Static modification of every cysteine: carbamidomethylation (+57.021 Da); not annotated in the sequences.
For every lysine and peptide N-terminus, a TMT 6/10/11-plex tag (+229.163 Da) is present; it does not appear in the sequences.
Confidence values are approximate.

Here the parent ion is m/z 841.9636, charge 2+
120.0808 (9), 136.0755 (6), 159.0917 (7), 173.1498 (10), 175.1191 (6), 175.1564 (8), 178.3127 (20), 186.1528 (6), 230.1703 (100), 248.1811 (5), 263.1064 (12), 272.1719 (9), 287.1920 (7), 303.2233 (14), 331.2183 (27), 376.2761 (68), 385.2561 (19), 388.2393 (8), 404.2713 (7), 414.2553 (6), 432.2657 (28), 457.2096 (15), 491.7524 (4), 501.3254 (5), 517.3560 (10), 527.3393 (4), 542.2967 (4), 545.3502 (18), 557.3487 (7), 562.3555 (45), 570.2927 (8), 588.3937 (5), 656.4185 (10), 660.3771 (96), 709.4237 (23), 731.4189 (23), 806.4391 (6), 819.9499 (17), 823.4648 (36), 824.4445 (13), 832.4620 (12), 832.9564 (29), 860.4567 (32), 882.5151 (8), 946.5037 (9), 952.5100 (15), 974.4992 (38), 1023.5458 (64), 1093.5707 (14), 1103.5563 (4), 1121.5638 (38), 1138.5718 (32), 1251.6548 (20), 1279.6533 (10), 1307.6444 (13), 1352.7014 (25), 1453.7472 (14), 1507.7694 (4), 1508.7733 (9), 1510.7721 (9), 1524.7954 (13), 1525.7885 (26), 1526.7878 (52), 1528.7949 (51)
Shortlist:
1. TTIDAENFWK (0.99)
Chemical formula: C72[13C]8H121N15[15N]2O22
Precursor error: +2.7 ppm
Explained intensity: 69%
Bond coverage: 9 of 9
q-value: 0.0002
Residues the ladder does not order: none
Peak annotations:
120.08 → F immonium
159.09 → W immonium
230.17 → whole tag
303.22 → a1
331.22 → b1
376.28 → y1
404.27 → a2
414.26 → b2-H2O
432.27 → b2
517.36 → a3
527.34 → b3-H2O
545.35 → b3
562.36 → y2
660.38 → b4
709.42 → y3
731.42 → b5
806.44 → y4-NH3
823.46 → y4
832.46 → a6
832.96 → p-H2O²⁺
860.46 → b6
946.50 → a7
952.51 → y5
974.50 → b7
1023.55 → y6
1093.57 → a8
1103.56 → b8-H2O
1121.56 → b8
1138.57 → y7
1251.65 → y8
1279.65 → a9
1307.64 → b9
1352.70 → y9

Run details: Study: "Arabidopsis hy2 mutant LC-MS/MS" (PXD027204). Material from Arabidopsis thaliana was analysed. Conditions of this sample: strain: Col-4; material: seedlings; genotype: wild type; medium: half-strength Murashige and Skoog, 1% sucrose, agar; fraction: 5. Proteins were subjected to digestion with trypsin. Note that the data were acquired on Orbitrap Fusion Lumos with HCD fragmentation.